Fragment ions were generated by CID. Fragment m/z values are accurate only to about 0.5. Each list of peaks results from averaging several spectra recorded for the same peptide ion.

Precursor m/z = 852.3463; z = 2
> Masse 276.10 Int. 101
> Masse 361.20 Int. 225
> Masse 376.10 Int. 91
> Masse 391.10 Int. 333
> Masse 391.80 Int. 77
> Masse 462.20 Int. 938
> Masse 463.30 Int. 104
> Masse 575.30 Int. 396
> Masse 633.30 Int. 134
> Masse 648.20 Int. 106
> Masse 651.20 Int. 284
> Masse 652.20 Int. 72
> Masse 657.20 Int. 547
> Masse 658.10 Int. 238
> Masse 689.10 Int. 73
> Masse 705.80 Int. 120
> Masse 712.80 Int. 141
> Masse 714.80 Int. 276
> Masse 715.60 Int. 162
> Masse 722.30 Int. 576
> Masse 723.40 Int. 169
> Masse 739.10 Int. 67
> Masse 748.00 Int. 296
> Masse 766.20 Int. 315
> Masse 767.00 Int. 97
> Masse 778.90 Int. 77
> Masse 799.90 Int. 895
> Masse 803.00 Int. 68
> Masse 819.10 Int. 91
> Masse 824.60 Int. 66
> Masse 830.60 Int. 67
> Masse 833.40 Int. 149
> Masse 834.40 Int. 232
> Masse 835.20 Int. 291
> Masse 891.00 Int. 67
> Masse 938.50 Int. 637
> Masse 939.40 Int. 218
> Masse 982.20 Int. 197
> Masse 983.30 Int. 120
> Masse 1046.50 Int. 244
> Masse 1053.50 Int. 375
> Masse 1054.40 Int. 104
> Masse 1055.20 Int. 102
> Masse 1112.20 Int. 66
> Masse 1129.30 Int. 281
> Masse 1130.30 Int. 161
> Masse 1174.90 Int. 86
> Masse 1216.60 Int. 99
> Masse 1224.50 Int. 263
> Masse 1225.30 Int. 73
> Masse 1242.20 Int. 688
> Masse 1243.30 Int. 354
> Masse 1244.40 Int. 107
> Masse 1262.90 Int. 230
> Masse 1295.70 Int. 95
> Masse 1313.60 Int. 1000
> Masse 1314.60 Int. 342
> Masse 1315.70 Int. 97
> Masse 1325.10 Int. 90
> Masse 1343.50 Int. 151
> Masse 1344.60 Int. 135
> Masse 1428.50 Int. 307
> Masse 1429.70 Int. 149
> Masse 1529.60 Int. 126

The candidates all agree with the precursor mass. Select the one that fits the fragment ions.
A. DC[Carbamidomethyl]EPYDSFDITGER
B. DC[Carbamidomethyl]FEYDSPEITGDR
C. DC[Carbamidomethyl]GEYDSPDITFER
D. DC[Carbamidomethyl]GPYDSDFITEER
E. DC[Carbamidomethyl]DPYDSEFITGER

The answer is E.

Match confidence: 0.99
Marked peaks:
b2 276.10
y3 361.20
b3 391.10
y4 462.20
y4 M+1 463.30
y5 575.30
b5-H2O 633.30
b5 651.20
b5 M+1 652.20
y11 2+ 657.20
y12-H2O 2+ 705.80
y12 2+ 714.80
y6 722.30
y6 M+1 723.40
b6 766.20
y7-H2O 833.40
y7-NH3 834.40
b7-H2O 835.20
y8 938.50
y8 M+1 939.40
b8 982.20
b8 M+1 983.30
y9 1053.50
y9 M+1 1054.40
b9 1129.30
b9 M+1 1130.30
y10 1216.60
b10-H2O 1224.50
b10-H2O M+1 1225.30
y11 1313.60
y11 M+1 1314.60
b11 1343.50
b11 M+1 1344.60
y12 1428.50
y12 M+1 1429.70
b13 1529.60